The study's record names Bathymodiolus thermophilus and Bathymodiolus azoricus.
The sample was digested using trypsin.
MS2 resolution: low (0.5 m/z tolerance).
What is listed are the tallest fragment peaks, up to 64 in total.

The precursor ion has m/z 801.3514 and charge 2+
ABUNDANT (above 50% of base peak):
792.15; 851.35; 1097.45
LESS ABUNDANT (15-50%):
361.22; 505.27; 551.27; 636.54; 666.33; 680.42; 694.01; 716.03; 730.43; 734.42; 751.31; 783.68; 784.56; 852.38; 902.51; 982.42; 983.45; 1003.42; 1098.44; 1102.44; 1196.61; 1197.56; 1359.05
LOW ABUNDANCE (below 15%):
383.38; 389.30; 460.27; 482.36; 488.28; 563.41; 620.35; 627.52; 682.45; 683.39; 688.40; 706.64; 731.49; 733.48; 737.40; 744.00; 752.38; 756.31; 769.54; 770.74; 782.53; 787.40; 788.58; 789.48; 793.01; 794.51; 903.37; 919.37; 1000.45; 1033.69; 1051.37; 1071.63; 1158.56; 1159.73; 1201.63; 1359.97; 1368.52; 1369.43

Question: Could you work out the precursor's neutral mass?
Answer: Subtract 1.00728 from the m/z and multiply the result by 2: 1600.688 Da.

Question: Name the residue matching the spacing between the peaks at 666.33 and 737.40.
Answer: Spacing 71.07 -> alanine (A), residue mass 71.04.

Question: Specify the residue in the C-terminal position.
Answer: K = lysine.

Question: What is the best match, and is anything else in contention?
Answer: GNAYVDMGGADGM[Oxidation]ISK
P(correct): 99%

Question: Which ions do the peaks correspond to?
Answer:
y5: 551.27
y6: 666.33
y7: 737.40
y8: 794.51
y9: 851.35
y10: 982.42
y11: 1097.45
y12: 1196.61
y13^2: 680.42
y14^2: 716.03
b5: 505.27
b6: 620.35
b7: 751.31
b11: 1051.37
b14: 1368.52
b5-17: 488.28
b7-18: 733.48
b10-17: 919.37
parent-18^2: 792.15
y9 iso1: 852.38
y10 iso1: 983.45
y11 iso1: 1098.44
y12 iso1: 1197.56
b14 iso1: 1369.43

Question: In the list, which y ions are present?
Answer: y5, y6, y7, y8, y9, y10, y11, y12, y13 and y14.

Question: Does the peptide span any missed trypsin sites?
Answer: Missed sites: 0.